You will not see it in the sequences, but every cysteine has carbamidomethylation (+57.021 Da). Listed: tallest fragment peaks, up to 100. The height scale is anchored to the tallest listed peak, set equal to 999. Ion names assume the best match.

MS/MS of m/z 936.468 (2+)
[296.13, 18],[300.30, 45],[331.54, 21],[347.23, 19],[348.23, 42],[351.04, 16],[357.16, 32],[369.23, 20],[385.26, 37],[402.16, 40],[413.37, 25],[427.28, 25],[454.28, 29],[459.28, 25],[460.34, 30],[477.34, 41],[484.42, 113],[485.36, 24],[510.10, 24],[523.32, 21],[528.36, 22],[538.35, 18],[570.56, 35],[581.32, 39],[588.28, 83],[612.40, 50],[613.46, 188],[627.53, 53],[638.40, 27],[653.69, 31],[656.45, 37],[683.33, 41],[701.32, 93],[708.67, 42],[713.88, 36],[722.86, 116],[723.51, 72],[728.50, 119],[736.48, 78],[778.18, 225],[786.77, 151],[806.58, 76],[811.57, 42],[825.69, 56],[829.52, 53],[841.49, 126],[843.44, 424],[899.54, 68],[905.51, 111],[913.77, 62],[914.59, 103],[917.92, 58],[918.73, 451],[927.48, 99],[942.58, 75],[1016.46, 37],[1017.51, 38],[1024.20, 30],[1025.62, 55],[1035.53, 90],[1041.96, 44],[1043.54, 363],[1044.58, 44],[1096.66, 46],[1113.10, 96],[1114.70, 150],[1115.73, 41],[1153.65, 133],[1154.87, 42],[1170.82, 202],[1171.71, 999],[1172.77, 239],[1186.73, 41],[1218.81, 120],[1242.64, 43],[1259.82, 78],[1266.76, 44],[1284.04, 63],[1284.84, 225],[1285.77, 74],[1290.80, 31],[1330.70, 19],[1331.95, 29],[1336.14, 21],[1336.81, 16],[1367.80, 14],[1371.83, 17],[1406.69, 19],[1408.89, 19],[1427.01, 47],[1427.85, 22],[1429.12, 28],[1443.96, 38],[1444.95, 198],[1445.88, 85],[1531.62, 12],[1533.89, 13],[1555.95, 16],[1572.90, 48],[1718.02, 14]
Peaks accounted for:
mz,ion
300.30,b3
484.42,y3
485.36,y3 M+1
588.28,b5
613.46,y4
683.33,b6-H2O
701.32,b6
722.86,y12++
728.50,y5
778.18,y13-H2O++
811.57,b8-H2O
829.52,b8
841.49,y6
843.44,y14++
927.48,precursor-H2O++
942.58,y7
1025.62,y8-H2O
1043.54,y8
1044.58,y8 M+1
1096.66,y9-H2O
1114.70,y9
1115.73,y9 M+1
1153.65,y10-H2O
1171.71,y10
1172.77,y10 M+1
1242.64,b12-NH3
1259.82,b12
1266.76,y11-H2O
1284.84,y11
1285.77,y11 M+1
1444.95,y12
1445.88,y12 M+1
1533.89,b14-H2O
1572.90,y13
Peptide call: GELQCIGATTLDEYR[Label:13C(6)15N(4)]K[Label:13C(6)15N(2)] (99%)
Formula: C66[13C]12H128N16[15N]6O28S
Bonds covered: 12 of 15
Taxon: Staphylococcus aureus
Precursor neutral mass: 1870.921 Da
Order taken from the database: G1-E2, Y14-K16

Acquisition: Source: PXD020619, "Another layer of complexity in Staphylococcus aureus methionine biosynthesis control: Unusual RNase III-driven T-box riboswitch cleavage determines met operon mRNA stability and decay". The material is from Staphylococcus aureus subsp. aureus str. Newman. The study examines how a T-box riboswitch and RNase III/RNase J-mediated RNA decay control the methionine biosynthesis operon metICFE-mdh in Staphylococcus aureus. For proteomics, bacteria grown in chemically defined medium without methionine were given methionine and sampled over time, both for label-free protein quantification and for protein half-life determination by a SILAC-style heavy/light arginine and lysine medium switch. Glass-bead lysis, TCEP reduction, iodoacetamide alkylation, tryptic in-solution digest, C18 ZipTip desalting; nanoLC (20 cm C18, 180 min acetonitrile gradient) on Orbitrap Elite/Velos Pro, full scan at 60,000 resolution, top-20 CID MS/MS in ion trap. Recorded for this sample: strain: Newman; material: cells; medium: chemically defined medium without methionine; treatment: methionine addition after methionine deprivation; dose: 10 mM methionine. Proteolysis was carried out with trypsin. MS2 resolution: low (0.5 m/z tolerance).